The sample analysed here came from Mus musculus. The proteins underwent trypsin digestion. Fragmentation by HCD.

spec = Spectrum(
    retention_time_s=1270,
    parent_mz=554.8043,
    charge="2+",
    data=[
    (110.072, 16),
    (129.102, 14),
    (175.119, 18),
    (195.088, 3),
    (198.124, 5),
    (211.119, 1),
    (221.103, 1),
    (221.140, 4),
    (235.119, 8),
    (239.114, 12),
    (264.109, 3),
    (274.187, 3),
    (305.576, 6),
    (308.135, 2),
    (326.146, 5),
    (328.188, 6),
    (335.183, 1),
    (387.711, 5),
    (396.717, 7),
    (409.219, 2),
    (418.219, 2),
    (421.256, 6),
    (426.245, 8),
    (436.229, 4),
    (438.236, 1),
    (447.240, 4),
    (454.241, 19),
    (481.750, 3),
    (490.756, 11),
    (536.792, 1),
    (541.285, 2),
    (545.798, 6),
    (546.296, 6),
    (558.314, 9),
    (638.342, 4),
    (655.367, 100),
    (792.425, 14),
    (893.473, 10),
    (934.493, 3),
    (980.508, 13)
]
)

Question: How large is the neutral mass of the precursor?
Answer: The expression (m/z − 1.00728) × 2 evaluates to 1107.594 Da.

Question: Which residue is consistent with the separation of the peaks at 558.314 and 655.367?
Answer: Measured gap 97.053 versus residue mass 97.053: a match to proline (P).

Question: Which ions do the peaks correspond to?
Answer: immonium H at 110.072 | y1 at 175.119 | b2-18 at 198.124 | internal-TH-28 at 211.119 | internal-TH-18 at 221.103 | internal-HP at 235.119 | internal-TH at 239.114 | y2 at 274.187 | internal-STH-18 at 308.135 | internal-STH at 326.146 | y5^2 at 328.188 | y6^2 at 396.717 | b7^2 at 418.219 | y3 at 421.256 | a4 at 426.245 | b4-18 at 436.229 | y7-18^2 at 438.236 | y7^2 at 447.240 | b4 at 454.241 | y8-18^2 at 481.750 | y8^2 at 490.756 | y4-17 at 541.285 | precursor-18^2 at 545.798 | precursor-17^2 at 546.296 | y4 at 558.314 | y5-17 at 638.342 | y5 at 655.367 | y6 at 792.425 | y7 at 893.473 | b8 at 934.493 | y8 at 980.508

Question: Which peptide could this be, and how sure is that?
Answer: KSTHPHFVR
Match probability: 99%

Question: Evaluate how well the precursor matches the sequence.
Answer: Computed m/z 554.8042, giving +0.3 ppm error.

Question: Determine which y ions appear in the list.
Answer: y1, y2, y3, y4, y5, y6, y7 and y8.

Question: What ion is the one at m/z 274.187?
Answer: The ion y2 gives the peak at m/z 274.187; it corresponds to the last 2 residues (VR), charge 1+.

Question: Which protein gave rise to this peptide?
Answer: Myosin-4 (Myh4, Q5SX39), residues 667 to 675.